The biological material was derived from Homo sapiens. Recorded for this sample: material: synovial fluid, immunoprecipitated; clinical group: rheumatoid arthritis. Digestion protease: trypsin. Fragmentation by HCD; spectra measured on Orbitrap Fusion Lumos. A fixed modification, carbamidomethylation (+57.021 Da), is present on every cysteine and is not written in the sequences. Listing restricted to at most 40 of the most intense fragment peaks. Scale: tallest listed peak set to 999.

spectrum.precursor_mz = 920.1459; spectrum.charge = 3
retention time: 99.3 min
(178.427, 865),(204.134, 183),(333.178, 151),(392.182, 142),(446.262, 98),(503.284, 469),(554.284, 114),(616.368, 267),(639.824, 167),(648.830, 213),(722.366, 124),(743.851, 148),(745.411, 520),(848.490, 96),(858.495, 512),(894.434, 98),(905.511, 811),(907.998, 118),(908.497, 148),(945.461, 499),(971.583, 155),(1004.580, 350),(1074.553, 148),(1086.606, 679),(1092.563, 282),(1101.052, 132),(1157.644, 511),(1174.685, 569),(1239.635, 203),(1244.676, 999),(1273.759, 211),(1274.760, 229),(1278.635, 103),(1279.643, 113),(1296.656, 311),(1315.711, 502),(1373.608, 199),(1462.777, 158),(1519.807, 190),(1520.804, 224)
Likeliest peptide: ESM(ox)LKTTLTAFGFASADLIEIGLEGK (prob. 99%)
Modifications: oxidation on M3; Bonds covered: 15 of 25; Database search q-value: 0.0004; Protein: Apolipoprotein B-100 (APOB, P04114); Order taken from the database: E1-A10, G25-K26
What each peak is:
- 1244.676: y12+
- 1086.606: y10+
- 745.411: y7+
- 858.495: y8+
- 1157.644: y11+
- 1315.711: y13+
- 503.284: y5+
- 1296.656: b12+
- 1092.563: b10+
- 616.368: y6+
- 1520.804: y15+ isotope
- 648.830: b12++
- 1239.635: b11+
- 1519.807: y15+
- 204.134: y2+
- 639.824: b12-H2O++
- 1462.777: y14+
- 971.583: y9+
- 333.178: y3+
- 1074.553: b10-H2O+
- 722.366: b13++
- 1279.643: b12-H2O+ isotope
- 1278.635: b12-H2O+
- 446.262: y4+
- 894.434: b17++